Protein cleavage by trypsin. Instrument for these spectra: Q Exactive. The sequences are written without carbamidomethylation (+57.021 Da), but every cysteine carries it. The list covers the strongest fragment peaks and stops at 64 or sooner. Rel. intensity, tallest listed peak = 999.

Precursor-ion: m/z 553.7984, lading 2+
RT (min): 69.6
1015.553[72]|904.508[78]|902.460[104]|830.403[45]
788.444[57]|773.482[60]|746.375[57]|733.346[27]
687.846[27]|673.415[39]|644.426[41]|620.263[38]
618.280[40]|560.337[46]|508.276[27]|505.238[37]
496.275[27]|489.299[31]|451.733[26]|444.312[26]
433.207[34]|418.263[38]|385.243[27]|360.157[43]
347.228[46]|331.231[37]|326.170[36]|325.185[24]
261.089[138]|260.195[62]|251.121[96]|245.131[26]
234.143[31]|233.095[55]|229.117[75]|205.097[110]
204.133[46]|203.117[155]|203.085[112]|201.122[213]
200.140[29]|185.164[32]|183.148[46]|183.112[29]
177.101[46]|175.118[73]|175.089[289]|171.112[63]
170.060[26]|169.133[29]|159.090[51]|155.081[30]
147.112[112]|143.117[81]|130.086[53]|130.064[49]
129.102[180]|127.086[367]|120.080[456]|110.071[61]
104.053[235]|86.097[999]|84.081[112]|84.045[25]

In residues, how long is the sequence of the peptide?
Length: 10 residues.

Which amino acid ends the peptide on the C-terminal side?
K, that is, lysine.

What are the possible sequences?
AMMESLLAIK [99%]

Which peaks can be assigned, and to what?
84.045 is immonium E-H2O, 84.081 is immonium K-NH3, 86.097 is immonium L/I, 104.053 is immonium M, 129.102 is y1-H2O, 130.086 is y1-NH3, 147.112 is y1, 175.089 is a2, 203.085 is b2, 260.195 is y2, 331.231 is y3, 385.243 is int. SLLA, 444.312 is y4, 644.426 is y6, 773.482 is y7, 904.508 is y8
Another precursor seems to contribute: FGLDIAAASLK, 2+, precursor 553.32. Ions: 205.097 is b2, 347.228 is y3, 418.263 is y4, 433.207 is b4, 489.299 is y5, 560.337 is y6, 673.415 is y7, 788.444 is y8